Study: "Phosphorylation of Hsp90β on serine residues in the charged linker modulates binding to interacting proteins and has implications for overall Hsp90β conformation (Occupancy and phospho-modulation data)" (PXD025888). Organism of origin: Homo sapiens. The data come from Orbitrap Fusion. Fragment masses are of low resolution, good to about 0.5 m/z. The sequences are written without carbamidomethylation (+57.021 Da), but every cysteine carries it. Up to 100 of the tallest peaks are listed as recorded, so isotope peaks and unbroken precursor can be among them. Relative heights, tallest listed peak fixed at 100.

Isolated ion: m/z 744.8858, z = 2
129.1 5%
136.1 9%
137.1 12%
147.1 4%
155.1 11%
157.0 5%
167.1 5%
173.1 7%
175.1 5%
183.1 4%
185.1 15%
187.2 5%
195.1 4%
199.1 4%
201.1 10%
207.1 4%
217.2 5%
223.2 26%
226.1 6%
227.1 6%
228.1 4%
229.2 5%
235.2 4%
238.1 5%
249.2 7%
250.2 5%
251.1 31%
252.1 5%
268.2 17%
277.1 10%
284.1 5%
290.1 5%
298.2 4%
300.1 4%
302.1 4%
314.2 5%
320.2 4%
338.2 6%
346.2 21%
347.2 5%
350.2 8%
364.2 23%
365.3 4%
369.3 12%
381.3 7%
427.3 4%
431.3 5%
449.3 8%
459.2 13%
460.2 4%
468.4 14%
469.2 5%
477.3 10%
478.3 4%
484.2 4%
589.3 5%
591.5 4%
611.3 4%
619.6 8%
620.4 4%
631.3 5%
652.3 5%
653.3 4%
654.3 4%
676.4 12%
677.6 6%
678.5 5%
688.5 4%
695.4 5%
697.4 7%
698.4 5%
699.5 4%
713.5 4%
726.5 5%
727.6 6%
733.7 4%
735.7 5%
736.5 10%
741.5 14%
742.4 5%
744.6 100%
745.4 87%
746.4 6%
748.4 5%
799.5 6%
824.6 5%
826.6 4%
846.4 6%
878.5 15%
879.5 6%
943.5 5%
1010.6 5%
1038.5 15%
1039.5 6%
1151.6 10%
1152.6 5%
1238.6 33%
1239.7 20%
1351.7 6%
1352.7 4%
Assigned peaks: 1238.6: y11, 251.1: b2, 223.2: a2, 1239.7: y11 13C, 185.1: y1, 878.5: y8, 1038.5: y9, 741.5: y7, 676.4: y12++, 369.3: y3, 1151.6: y10, 1039.5: y9 13C, 338.2: b3, 1351.7: y12, 879.5: y8 13C, 167.1: y1-H2O, 1152.6: y10 13C, 742.4: y7 13C, 735.7: precursor-H2O++, 748.4: b6, 611.3: b5, 1352.7: y12 13C, 320.2: b3-H2O, 484.2: y4
Leading candidate: HLSLCHGLSDLAR[Label:13C(6)15N(4)]
Est. probability: 0.99
Close rivals: none in contention
Mods: a heavy SILAC label on R13
Molecular formula: C56[13C]6H103N17[15N]4O19S
Share of listed intensity explained: 29%
Bonds covered: 9 of 12
Protein match: Cleavage and polyadenylation specificity factor subunit 2 (CPSF2, Q9P2I0)
Position in protein: 307-319
Neutral mass: 1487.757 Da
Stretches of unproven order: G7-S9, L11-A12